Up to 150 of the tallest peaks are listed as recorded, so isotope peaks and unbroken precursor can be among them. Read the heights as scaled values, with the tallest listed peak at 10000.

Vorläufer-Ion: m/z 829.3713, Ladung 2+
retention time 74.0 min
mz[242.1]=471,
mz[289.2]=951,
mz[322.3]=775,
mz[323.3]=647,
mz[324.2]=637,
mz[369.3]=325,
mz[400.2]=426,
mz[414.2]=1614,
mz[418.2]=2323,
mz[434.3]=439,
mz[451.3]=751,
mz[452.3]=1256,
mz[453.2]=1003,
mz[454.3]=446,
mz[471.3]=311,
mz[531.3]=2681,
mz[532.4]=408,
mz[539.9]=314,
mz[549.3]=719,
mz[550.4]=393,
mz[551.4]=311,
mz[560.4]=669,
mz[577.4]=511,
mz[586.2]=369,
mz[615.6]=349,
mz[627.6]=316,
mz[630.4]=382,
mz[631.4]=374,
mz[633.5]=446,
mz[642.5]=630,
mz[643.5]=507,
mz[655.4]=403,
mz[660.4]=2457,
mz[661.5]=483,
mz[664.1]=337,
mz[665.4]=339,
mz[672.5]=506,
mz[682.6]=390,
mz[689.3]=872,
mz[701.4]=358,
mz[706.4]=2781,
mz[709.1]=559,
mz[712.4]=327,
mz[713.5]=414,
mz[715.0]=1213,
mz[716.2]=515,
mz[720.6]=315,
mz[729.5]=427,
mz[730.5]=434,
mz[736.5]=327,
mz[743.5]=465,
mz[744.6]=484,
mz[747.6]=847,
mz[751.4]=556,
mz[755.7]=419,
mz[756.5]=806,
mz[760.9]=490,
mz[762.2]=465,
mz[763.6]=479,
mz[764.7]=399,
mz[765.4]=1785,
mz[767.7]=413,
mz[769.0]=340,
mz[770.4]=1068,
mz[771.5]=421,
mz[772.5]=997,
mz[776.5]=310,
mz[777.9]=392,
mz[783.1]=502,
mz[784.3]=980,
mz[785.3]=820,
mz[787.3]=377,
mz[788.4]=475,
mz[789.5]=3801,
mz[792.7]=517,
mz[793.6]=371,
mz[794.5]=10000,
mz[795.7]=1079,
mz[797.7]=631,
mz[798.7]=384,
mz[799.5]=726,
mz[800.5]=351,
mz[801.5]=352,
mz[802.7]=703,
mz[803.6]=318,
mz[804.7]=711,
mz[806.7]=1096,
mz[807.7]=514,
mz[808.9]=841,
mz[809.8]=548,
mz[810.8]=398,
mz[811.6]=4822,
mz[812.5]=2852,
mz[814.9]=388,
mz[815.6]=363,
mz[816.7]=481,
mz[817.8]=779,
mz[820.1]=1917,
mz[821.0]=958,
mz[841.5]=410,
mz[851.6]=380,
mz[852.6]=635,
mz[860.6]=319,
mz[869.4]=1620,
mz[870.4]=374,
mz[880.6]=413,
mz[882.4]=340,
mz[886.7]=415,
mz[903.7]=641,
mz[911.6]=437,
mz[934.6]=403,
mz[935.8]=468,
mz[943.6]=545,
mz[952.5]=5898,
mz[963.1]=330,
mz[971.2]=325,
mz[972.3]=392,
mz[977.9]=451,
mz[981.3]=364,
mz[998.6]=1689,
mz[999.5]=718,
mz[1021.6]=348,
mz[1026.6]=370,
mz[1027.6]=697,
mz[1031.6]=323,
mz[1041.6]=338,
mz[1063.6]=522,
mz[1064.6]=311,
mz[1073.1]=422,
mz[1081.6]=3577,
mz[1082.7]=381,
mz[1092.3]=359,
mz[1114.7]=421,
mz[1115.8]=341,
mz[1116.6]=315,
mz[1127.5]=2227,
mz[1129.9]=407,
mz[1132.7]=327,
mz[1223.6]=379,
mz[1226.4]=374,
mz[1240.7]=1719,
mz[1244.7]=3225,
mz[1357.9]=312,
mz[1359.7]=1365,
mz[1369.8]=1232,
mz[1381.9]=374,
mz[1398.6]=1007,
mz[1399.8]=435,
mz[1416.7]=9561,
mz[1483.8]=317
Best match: [+57.0215]-ALGDYEYEEIENR
ID confidence: 0.85
PTMs: carbamidomethylation on the N-terminus; Precursor error: +0.8 ppm; Bond coverage: 12 of 12; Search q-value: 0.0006; Taxon: Staphylococcus aureus; Neutral mass: 1656.728 Da; Residues the ladder does not order: none
Interpreted peaks: 1416.7 y11+; 952.5 y7+; 789.5 y6+; 1081.6 y8+; 1244.7 y9+; 706.4 b6+; 531.3 y4+; 660.4 y5+; 418.2 y3+; 1127.5 b9+; 765.4 y12++; 1240.7 b10+; 998.6 b8+; 869.4 b7+; 414.2 b4+; 1359.7 y10+; 1369.8 b11+; 1398.6 y11-H2O+; 772.5 y6-NH3+; 289.2 y2+; 756.5 y12-H2O++; 549.3 a5+; 999.5 b8+ isotope; 1063.6 y8-H2O+; 577.4 b5+; 661.5 y5+ isotope; 1399.8 y11-H2O+ isotope; 532.4 y4+ isotope; 934.6 y7-H2O+; 1082.7 y8+ isotope; 870.4 b7+ isotope; 1483.8 b12+

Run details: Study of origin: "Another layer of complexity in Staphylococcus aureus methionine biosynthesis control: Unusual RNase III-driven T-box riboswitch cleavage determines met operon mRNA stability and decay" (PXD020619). This one is from Staphylococcus aureus subsp. aureus str. Newman. Recorded for this sample: strain: Newman; material: cells; medium: chemically defined medium without methionine; treatment: methionine addition after methionine deprivation; dose: 10 mM methionine; time: 240 min after methionine addition; method: Orbitrap Elite, label-free. The digesting enzyme was trypsin. The method of fragmentation was CID. Fragments were measured at unit resolution, so match them within 0.5 m/z.